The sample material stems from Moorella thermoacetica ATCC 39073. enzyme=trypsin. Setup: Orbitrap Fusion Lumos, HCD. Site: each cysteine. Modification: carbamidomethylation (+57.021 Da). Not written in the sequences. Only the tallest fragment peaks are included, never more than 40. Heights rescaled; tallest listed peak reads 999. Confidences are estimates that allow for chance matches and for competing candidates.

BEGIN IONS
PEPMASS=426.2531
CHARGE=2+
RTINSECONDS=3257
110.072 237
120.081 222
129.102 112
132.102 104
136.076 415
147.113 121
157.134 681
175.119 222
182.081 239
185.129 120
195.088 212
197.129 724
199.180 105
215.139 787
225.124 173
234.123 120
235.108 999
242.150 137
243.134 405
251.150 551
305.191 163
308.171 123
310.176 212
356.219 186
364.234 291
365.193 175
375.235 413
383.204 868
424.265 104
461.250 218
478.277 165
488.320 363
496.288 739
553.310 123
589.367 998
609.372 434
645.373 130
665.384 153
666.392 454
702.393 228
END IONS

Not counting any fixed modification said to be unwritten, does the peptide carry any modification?
Negative.

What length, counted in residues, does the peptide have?
Number of residues: 8.

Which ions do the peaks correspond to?
132.102: y1 +I, 383.204: y4 +HGG, 496.288: y5 +L, 609.372: y6 +I, 305.191: y6^2, 243.134: b2 +EL, 356.219: b3 +I, 365.193: y4-18, 225.124: b2-18, 645.373: b6-18, 702.393: b7-18, 215.139: a2, 308.171: internal LHG, 364.234: internal ILH, 110.072: imm(H)

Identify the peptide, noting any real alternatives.
ELILHGGI
Confidence: firm

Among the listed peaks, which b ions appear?
b2 and b3.